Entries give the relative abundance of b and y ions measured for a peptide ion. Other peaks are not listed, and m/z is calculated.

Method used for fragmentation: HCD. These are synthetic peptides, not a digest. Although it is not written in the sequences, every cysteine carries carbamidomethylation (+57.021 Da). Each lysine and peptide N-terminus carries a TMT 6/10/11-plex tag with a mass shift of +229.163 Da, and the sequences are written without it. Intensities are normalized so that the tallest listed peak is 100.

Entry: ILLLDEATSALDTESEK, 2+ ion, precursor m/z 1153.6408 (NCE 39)
[343.254, 86] <b1>
[376.276, 44] <y1>
[456.338, 100] <b2>
[505.318, 14] <y2>
[569.422, 73] <b3>
[592.350, 36] <y3>
[682.506, 25] <b4>
[721.393, 10] <y4>
[797.533, 51] <b5>
[822.441, 40] <y5>
[926.576, 24] <b6>
[937.468, 14] <y6>
[997.613, 15] <b7>
[1050.552, 11] <y7>
[1098.661, 8] <b8>
[1121.589, 9] <y8>
[1185.693, 4] <b9>
[1208.621, 10] <y9>
[1256.730, 2] <b10>
[1309.668, 10] <y10>
[1369.814, 2] <b11>
[1380.706, 7] <y11>
[1484.841, 3] <b12>
[1509.748, 6] <y12>
[1624.775, 4] <y13>
[1737.859, 3] <y14>
[1850.943, 1] <y15>
[1964.027, 1] <y16>

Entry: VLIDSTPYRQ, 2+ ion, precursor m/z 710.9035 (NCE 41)
[147.076, 9] <y1>
[303.178, 6] <y2>
[329.239, 100] <b1>
[442.323, 83] <b2>
[466.241, 2] <y3>
[555.407, 33] <b3>
[563.294, 29] <y4>
[637.869, 5] <b9++>
[664.341, 7] <y5>
[670.434, 88] <b4>
[751.373, 98] <y6>
[757.466, 35] <b5>
[858.513, 24] <b6>
[866.400, 13] <y7>
[979.484, 10] <y8>
[1092.568, 22] <y9>
[1118.630, 6] <b8>

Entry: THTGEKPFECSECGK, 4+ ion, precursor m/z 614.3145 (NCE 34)
[217.152, 1] <y2++>
[234.642, 3] <b2++>
[285.166, 7] <b3++>
[297.168, 19] <y3++>
[313.677, 3] <b4++>
[331.218, 5] <b1>
[361.689, 2] <y4++>
[371.554, 19] <b6+++>
[376.276, 18] <y1>
[378.198, 7] <b5++>
[403.905, 6] <b7+++>
[433.297, 87] <y2>
[452.927, 12] <b8+++>
[468.277, 13] <b2>
[485.220, 1] <y6++>
[495.942, 33] <b9+++>
[549.285, 15] <b10+++>
[556.827, 100] <b6++>
[569.324, 4] <b3>
[578.296, 8] <b11+++>
[593.328, 87] <y3>
[605.353, 3] <b7++>
[610.304, 1] <y11+++>
[621.310, 8] <b12+++>
[626.346, 2] <b4>
[671.802, 4] <y9++>
[678.887, 15] <b8++>
[722.370, 23] <y4>
[743.409, 36] <b9++>
[755.389, 6] <b5>
[809.402, 24] <y5>
[823.424, 11] <b10++>
[850.431, 2] <y10++>
[866.940, 7] <b11++>
[931.461, 15] <b12++>
[943.463, 3] <y12++>
[969.433, 5] <y6>
[1098.476, 2] <y7>

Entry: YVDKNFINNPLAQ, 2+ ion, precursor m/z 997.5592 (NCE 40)
[147.076, 10] <y1>
[218.114, 15] <y2>
[331.198, 2] <y3>
[393.234, 63] <b1>
[428.250, 10] <y4>
[492.302, 26] <b2>
[607.329, 98] <b3>
[613.353, 93] <b6++>
[669.895, 43] <b7++>
[726.916, 90] <b8++>
[783.938, 100] <b9++>
[832.464, 11] <b10++>
[924.525, 5] <b12++>
[964.587, 9] <b4>
[1078.630, 24] <b5>
[1225.698, 17] <b6>
[1452.825, 8] <b8>
[1566.868, 5] <b9>

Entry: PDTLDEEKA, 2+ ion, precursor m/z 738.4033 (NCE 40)
[327.223, 4] <b1>
[442.250, 100] <b2>
[447.313, 49] <y2>
[543.298, 41] <b3>
[576.355, 29] <y3>
[656.382, 16] <b4>
[693.879, 4] <b8++>
[705.398, 49] <y4>
[771.409, 73] <b5>
[820.425, 27] <y5>
[900.451, 25] <b6>
[933.509, 10] <y6>
[1029.494, 13] <b7>
[1034.557, 21] <y7>
[1149.584, 5] <y8>

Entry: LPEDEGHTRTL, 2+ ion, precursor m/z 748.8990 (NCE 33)
[233.150, 1] <y2>
[343.254, 100] <b1>
[389.251, 3] <y3>
[440.307, 1] <b2>
[490.298, 3] <y4>
[504.253, 5] <b7++>
[529.249, 1] <y9++>
[554.777, 4] <b8++>
[569.350, 6] <b3>
[577.775, 11] <y10++>
[627.357, 3] <y5>
[632.828, 16] <b9++>
[683.352, 8] <b10++>
[684.377, 64] <b4>
[813.419, 55] <y7>
[870.441, 5] <b6>
[928.448, 9] <y8>
[1007.500, 3] <b7>
[1057.491, 2] <y9>
[1108.547, 1] <b8>
[1154.544, 89] <y10>

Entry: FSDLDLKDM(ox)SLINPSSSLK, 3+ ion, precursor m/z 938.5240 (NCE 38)
[376.276, 90] <y1>
[377.239, 28] <b1>
[464.271, 14] <b2>
[489.360, 31] <y2>
[576.392, 34] <y3>
[579.298, 85] <b3>
[639.379, 13] <b7++>
[663.424, 30] <y4>
[692.382, 20] <b4>
[696.892, 57] <b8++>
[750.456, 22] <y5>
[770.410, 3] <b9++>
[807.409, 100] <b5>
[813.926, 5] <b10++>
[847.509, 91] <y6>
[870.468, 5] <b11++>
[920.493, 22] <b6>
[961.552, 35] <y7>
[1074.636, 10] <y8>
[1187.720, 9] <y9>
[1274.752, 6] <y10>
[1277.751, 3] <b7>
[1392.777, 9] <b8>

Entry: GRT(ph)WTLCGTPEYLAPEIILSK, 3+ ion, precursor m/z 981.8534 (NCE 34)
[287.192, 4] <b1>
[376.276, 49] <y1>
[443.293, 4] <b2>
[463.308, 61] <y2>
[512.763, 3] <b6++>
[514.831, 11] <y7++>
[576.392, 58] <y3>
[671.812, 7] <b9++>
[689.476, 41] <y4>
[784.860, 19] <b11++>
[802.560, 20] <y5>
[866.392, 19] <b12++>
[922.934, 15] <b13++>
[931.603, 6] <y6>
[958.452, 13] <b14++>
[1028.655, 100] <y7>
[1071.500, 4] <b16++>
[1099.692, 23] <y8>
[1212.776, 4] <y9>

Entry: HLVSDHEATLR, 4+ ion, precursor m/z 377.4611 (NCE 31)
[175.119, 60] <y1>
[195.129, 4] <y3++>
[288.203, 29] <y2>
[306.838, 23] <b6+++>
[333.710, 3] <b4++>
[349.852, 31] <b7+++>
[363.698, 12] <y6++>
[367.229, 8] <b1>
[373.531, 12] <b8+++>
[389.251, 73] <y3>
[391.224, 91] <b5++>
[459.753, 77] <b6++>
[460.288, 100] <y4>
[524.275, 9] <b7++>
[559.793, 3] <b8++>
[589.330, 43] <y5>
[726.389, 3] <y6>
[781.441, 13] <b5>

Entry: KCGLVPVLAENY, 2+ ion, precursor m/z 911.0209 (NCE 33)
[182.081, 6] <y1>
[296.124, 13] <y2>
[425.167, 2] <y3>
[496.204, 2] <y4>
[557.346, 18] <b6++>
[587.428, 7] <b1>
[606.881, 100] <b7++>
[609.288, 2] <y5>
[663.423, 66] <b8++>
[698.941, 40] <b9++>
[747.459, 1] <b2>
[763.462, 30] <b10++>
[804.480, 4] <b3>
[805.409, 7] <y7>
[820.484, 12] <b11++>
[917.564, 26] <b4>
[1016.633, 54] <b5>
[1212.754, 10] <b7>
[1325.838, 6] <b8>
[1396.875, 4] <b9>
[1525.918, 2] <b10>

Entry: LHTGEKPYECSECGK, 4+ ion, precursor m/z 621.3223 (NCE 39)
[240.660, 11] <b2++>
[291.184, 12] <b3++>
[297.168, 10] <y3++>
[319.695, 11] <b4++>
[343.254, 36] <b1>
[375.566, 17] <b6+++>
[376.276, 25] <y1>
[384.216, 18] <b5++>
[407.917, 8] <b7+++>
[433.297, 100] <y2>
[462.271, 9] <b8+++>
[480.313, 36] <b2>
[505.285, 6] <b9+++>
[558.629, 2] <b10+++>
[562.845, 71] <b6++>
[581.361, 5] <b3>
[593.328, 80] <y3>
[638.382, 5] <b4>
[692.903, 4] <b8++>
[722.370, 19] <y4>
[757.424, 10] <b9++>
[767.425, 14] <b5>
[809.402, 11] <y5>
[837.440, 3] <b10++>
[951.461, 3] <y12++>

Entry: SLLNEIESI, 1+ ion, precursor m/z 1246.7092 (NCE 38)
[132.102, 1] <y1>
[317.202, 86] <b1>
[430.286, 100] <b2>
[543.370, 66] <b3>
[657.413, 72] <b4>
[786.456, 97] <b5>
[899.540, 19] <b6>
[1028.583, 15] <b7>
[1115.615, 4] <b8>

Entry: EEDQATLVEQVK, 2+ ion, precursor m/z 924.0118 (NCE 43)
[359.213, 32] <b1>
[376.276, 55] <y1>
[475.344, 22] <y2>
[488.255, 23] <b2>
[603.282, 100] <b3>
[603.403, 17] <y3>
[731.341, 39] <b4>
[732.445, 16] <y4>
[802.378, 33] <b5>
[831.514, 10] <y5>
[903.426, 38] <b6>
[1016.510, 18] <b7>
[1045.646, 4] <y7>
[1115.578, 11] <b8>
[1244.621, 6] <b9>
[1372.679, 3] <b10>

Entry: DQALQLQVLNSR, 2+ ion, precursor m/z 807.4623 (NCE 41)
[175.119, 43] <y1>
[262.151, 16] <y2>
[345.197, 79] <b1>
[376.194, 13] <y3>
[473.256, 60] <b2>
[489.278, 15] <y4>
[544.293, 92] <b3>
[588.346, 12] <y5>
[657.377, 70] <b4>
[716.405, 14] <y6>
[785.435, 100] <b5>
[829.489, 18] <y7>
[898.520, 37] <b6>
[957.548, 16] <y8>
[1026.578, 25] <b7>
[1070.632, 16] <y9>
[1125.646, 6] <b8>
[1141.669, 14] <y10>
[1269.727, 36] <y11>